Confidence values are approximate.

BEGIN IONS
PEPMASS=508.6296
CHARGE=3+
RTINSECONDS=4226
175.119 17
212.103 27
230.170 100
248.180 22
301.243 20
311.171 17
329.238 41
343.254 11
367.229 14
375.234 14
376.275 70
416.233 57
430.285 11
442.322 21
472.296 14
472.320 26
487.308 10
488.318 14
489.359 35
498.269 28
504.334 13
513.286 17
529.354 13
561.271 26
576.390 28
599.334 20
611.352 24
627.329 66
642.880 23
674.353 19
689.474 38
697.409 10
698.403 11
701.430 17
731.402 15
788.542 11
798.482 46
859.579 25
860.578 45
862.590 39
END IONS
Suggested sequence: (+229.16)-ADPNVPNVIVTR [very strong]
Modified residues: a TMT 6/10/11-plex tag on the N-terminus
Chemical formula: C64[13C]4H115N18[15N]O20
Calculated monoisotopic mass: 1522.8670 Da
Bonds covered: 8 of 11
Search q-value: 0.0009
Cleavage: one end was not made by the enzyme
Ion assignments:
whole tag	230.170
b4	627.329
b2	416.233
y7	798.482
a4	599.334
int. PNV	311.171
b3	513.286
y6	701.430
y1	175.119
y3	375.234
y4	488.318

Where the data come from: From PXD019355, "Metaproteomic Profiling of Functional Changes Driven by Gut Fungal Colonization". This sample is of Mus musculus origin. Sample details: material: jejunal tissue. Protease: trypsin. The mass spectrometer used was Orbitrap Fusion Lumos, with HCD as the fragmentation method.